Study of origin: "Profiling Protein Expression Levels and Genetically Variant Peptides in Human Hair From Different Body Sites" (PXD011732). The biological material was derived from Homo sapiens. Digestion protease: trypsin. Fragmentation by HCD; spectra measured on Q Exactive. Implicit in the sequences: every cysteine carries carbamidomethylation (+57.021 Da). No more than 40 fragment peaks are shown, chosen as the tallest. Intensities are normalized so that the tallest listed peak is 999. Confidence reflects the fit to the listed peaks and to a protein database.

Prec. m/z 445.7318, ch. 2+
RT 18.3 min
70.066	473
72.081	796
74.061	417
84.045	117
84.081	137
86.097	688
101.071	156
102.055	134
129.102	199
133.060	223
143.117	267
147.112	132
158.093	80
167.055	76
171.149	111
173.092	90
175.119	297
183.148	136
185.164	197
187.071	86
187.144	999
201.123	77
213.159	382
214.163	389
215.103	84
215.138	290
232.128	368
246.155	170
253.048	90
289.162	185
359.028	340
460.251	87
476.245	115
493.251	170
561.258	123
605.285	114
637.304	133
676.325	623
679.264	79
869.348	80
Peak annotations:
* 175.119 = y1 +R
* 246.155 = y2 +A
* 476.245 = y4 +TE
* 605.285 = y5 +E
* 676.325 = y6 +A
* 215.138 = b2 +TL
* 158.093 = y1-NH3
* 74.061 = a1
* 187.144 = a2
* 84.045 = immonium E-H2O
* 86.097 = immonium L/I
* 102.055 = immonium E
Top candidate: TLAETEAR
Estimated confidence: near certain, 99%
Modifications: none
Elemental formula: C36H63N11O15
Calculated mass: 889.4505 Da
Measured neutral mass: 889.449 Da